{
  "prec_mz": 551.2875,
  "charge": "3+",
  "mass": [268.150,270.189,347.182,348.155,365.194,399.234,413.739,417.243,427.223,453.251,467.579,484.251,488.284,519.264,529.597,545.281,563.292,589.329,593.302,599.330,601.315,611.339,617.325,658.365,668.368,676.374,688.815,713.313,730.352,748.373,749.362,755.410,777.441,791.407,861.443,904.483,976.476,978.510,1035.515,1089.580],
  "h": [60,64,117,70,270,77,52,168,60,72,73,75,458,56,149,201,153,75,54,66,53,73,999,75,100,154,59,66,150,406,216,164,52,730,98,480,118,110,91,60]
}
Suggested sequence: HVQPTLDLMEAELR
Estimated confidence: confident
Other candidates: nothing close
Mods: none; Calculated monoisotopic mass: 1650.8399 Da; Matched intensity: 73%; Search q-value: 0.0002; Species: Homo sapiens; Precursor neutral mass: 1650.841 Da; Order taken from the database: H1-Q3, P4-T5, E12-R14
Peaks accounted for:
y2-H2O: 270.189
b3-H2O: 347.182
b3: 365.194
y3-H2O: 399.234
y3: 417.243
y4: 488.284
y9++: 545.281
b5: 563.292
y5: 617.325
b6-H2O: 658.365
b6: 676.374
y6-H2O: 730.352
y6: 748.373
b7: 791.407
y7: 861.443
b8: 904.483
y8: 976.476
b9: 1035.515
y9: 1089.580

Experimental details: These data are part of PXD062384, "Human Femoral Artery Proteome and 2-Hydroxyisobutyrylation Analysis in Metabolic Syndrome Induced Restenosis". Sampled organism(s): Homo sapiens. Digestion was done with trypsin. The data come from timsTOF Pro. The software merged each recognised isotope cluster into one peak at charge 1.